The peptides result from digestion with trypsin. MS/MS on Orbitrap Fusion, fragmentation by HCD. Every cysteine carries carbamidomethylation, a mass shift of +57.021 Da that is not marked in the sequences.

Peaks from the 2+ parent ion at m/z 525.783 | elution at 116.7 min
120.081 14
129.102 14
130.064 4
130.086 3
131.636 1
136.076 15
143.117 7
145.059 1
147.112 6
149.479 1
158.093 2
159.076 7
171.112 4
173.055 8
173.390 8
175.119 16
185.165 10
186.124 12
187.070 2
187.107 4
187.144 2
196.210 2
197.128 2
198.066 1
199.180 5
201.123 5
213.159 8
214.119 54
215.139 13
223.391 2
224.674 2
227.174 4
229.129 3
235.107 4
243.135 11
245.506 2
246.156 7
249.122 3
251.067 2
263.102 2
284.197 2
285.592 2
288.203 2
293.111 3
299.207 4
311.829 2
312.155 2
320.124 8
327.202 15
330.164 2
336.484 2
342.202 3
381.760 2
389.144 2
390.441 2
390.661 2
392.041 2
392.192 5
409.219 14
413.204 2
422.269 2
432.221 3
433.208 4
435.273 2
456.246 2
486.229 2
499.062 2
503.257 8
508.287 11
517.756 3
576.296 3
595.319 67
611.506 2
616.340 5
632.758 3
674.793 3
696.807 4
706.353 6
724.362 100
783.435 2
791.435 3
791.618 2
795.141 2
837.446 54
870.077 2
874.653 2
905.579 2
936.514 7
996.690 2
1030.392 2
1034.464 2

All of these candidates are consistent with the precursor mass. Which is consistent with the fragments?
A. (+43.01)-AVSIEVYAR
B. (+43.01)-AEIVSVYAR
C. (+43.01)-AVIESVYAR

Best fit: C

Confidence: fairly high
Matched peaks:
y1	175.119
y2	246.156
y3	409.219
y4	508.287
y5	595.319
y6	724.362
y7	837.446
y8	936.514
b2	214.119
b3	327.202
b4	456.246
y1-NH3	158.093
y2-NH3	229.129
y3-NH3	392.192
y6-H2O	706.353
a2	186.124
a3	299.207
VI-CO internal	185.165
SV internal	187.107
VI internal	213.159
IE-CO internal	215.139
YA internal	235.107
IE internal	243.135
IES-H2O internal	312.155
IES internal	330.164
VIE internal	342.202
immonium Y	136.076